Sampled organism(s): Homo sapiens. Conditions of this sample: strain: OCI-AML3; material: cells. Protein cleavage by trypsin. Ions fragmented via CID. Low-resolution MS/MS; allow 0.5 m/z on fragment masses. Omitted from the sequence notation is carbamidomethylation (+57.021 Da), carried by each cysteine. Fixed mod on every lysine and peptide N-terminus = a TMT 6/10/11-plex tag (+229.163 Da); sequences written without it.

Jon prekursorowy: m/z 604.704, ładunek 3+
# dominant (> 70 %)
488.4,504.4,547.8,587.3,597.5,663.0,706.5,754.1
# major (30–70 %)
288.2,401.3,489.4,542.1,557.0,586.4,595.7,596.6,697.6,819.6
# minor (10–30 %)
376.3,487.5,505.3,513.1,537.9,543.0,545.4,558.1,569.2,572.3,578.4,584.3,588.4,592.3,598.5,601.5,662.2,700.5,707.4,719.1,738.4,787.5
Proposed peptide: AAVAPVTWSVISLLR, probability 0.99
Mods: only the fixed ones
Calculated mass: 1811.0872 Da
Explained intensity: 65%
Backbone bonds with an ion: 10 of 14
Precursor neutral mass: 1811.090 Da
Order not fixed by the main ion series: A1-P5
Fragment matches: 288.2 is y2; 401.3 is y3; 487.5 is y8^2+; 488.4 is y4; 504.4 is b8-18^2+; 537.9 is y9^2+; 547.8 is b9-18^2+; 557.0 is b9^2+; 578.4 is y10-18^2+; 587.3 is y10^2+; 597.5 is b10-18^2+; 601.5 is y5; 663.0 is b11^2+; 697.6 is b12-18^2+; 700.5 is y6; 706.5 is b12^2+; 738.4 is b6; 754.1 is b13-18^2+; 787.5 is y7; 819.6 is b14^2+